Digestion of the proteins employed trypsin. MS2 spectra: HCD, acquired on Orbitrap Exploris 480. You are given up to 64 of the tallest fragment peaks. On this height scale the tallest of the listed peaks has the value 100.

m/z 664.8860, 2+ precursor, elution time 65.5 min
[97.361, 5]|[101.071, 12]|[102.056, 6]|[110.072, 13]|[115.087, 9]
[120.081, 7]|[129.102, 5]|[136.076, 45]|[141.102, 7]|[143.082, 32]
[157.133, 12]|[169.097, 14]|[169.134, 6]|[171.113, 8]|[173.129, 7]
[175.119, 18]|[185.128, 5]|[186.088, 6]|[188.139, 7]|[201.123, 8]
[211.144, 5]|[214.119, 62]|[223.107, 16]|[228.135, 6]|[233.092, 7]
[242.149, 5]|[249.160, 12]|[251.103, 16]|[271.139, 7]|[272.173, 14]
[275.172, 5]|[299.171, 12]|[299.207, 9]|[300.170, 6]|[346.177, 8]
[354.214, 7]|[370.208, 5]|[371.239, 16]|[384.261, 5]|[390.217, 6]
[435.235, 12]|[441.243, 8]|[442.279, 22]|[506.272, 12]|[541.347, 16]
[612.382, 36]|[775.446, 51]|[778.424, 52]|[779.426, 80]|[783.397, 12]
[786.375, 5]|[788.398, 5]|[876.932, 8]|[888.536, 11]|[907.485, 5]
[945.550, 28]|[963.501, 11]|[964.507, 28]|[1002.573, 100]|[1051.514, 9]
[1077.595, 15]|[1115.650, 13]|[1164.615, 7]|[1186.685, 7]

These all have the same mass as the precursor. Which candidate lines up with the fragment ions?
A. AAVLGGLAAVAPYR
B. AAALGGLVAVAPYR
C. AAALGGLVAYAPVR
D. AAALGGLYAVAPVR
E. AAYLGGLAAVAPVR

Option D. b and y ion matches: 6 for A, 12 for B, 12 for C, 14 for D and 7 for E.

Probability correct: 99%
Matched peaks: 115.09 -> a2 | 136.08 -> immonium Y | 141.10 -> internal AP-CO | 143.08 -> b2 | 157.13 -> internal AL-CO | 169.10 -> internal AP | 171.11 -> internal LG | 175.12 -> y1 | 185.13 -> internal AL | 214.12 -> b3 | 228.14 -> internal LGG | 242.15 -> internal ALG | 299.17 -> internal ALGG | 354.21 -> y3-NH3 | 371.24 -> y3 | 441.24 -> b6 | 442.28 -> y4 | 541.35 -> y5 | 612.38 -> y6 | 775.45 -> y7 | 888.54 -> y8 | 945.55 -> y9 | 1002.57 -> y10 | 1115.65 -> y11 | 1186.69 -> y12